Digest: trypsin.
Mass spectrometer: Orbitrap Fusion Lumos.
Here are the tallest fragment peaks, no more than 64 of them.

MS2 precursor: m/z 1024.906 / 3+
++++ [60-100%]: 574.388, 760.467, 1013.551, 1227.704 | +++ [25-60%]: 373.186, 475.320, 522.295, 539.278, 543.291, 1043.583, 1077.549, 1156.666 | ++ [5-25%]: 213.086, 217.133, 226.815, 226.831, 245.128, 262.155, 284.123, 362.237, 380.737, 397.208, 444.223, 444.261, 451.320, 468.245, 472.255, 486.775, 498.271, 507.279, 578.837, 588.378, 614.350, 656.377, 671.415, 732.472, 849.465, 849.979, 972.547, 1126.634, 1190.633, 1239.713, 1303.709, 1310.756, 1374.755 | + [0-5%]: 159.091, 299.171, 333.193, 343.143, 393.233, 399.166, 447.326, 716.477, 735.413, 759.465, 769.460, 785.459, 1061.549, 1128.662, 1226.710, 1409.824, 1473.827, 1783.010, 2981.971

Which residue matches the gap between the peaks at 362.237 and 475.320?
Between the peaks lies a gap of 113.083, matching leucine or isoleucine (L/I), for which the residue mass is 113.084.

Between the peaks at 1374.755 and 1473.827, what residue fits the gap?
The step is 99.072; valine (V) has residue mass 99.068 and matches it.

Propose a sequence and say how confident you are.
* [TMTpro]-GIVWPDAIAPFQVAILPMNM[Oxidation]HK[TMTpro], probability 0.99

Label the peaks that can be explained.
- imm. W, 159.091
- internal PD, 213.086
- internal PF-CO, 217.133
- internal PF, 245.128
- internal PDA, 284.123
- internal QVA, 299.171
- internal PMN, 343.143
- b1, 362.237
- internal PFQ, 373.186
- internal PDAI, 397.208
- internal WPD, 399.166
- internal APFQ, 444.223
- a2, 447.326
- y1, 451.320
- internal PDAIA, 468.245
- internal PFQV, 472.255
- b2, 475.320
- y6-CH4SO++, 507.279
- y6++, 539.278
- internal PFQVA, 543.291
- b3, 574.388
- y2, 588.378
- internal PFQVAI, 656.377
- y3-CH4SO, 671.415
- a4, 732.472
- y3, 735.413
- b4, 760.467
- y4-CH4SO, 785.459
- b6, 972.547
- y6-CH4SO, 1013.551
- b7, 1043.583
- y6, 1077.549
- y7-CH4SO, 1126.634
- b8, 1156.666
- y7, 1190.633
- b9, 1227.704
- y8-CH4SO, 1239.713
- y8, 1303.709
- y9-CH4SO, 1310.756
- y9, 1374.755
- y10-CH4SO, 1409.824
- y10, 1473.827

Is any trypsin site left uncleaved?
None.

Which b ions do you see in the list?
b1, b2, b3, b4, b6, b7, b8 and b9.

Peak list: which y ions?
y1, y2, y3, y6, y7, y8, y9 and y10.

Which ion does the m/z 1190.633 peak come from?
The peak at m/z 1190.633 is y7: the last 7 residues (LPMNMHK), charge 1+.